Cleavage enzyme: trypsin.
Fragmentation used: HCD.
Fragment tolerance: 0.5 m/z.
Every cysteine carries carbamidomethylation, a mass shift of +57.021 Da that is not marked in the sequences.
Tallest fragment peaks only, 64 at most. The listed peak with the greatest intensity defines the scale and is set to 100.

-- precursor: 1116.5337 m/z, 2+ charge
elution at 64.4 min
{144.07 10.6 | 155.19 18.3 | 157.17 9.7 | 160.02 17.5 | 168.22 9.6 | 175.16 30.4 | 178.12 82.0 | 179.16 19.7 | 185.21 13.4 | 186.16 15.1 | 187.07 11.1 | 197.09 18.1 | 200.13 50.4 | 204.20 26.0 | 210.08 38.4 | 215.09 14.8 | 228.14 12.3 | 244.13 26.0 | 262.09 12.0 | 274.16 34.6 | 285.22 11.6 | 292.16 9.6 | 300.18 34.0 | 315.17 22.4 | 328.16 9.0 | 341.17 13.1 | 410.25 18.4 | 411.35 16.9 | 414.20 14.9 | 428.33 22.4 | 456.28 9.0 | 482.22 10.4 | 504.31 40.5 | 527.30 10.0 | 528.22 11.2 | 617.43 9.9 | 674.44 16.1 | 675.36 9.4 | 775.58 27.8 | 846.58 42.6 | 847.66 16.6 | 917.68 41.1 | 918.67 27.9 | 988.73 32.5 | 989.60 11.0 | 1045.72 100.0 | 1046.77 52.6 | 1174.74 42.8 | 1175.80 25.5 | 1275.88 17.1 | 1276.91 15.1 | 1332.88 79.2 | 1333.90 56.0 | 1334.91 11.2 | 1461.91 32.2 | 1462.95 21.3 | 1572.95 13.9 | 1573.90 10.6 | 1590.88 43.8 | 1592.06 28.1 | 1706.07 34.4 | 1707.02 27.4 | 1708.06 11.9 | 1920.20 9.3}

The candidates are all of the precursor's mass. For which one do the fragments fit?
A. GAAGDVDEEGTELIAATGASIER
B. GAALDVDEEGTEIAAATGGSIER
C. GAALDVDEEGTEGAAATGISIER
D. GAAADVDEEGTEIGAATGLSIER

C, which is GAALDVDEEGTEGAAATGISIER. Matched b and y ions by option: 4 for A, 13 for B, 19 for C and 8 for D.

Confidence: 99%
Fragment matches:
y1-H2O 157.17
y1 175.16
b3 200.13
b5-H2O 410.25
b5 428.33
y4 504.31
b6 527.30
y5 617.43
y6 674.44
y6 13C 675.36
y7 775.58
y8 846.58
y8 13C 847.66
y9 917.68
y9 13C 918.67
y10 988.73
y10 13C 989.60
y11 1045.72
y11 13C 1046.77
y12 1174.74
y12 13C 1175.80
y13 1275.88
y13 13C 1276.91
y14 1332.88
y14 13C 1333.90
y15 1461.91
y15 13C 1462.95
y16-H2O 1572.95
y16 1590.88
y16 13C 1592.06
y17 1706.07
y17 13C 1707.02
y19 1920.20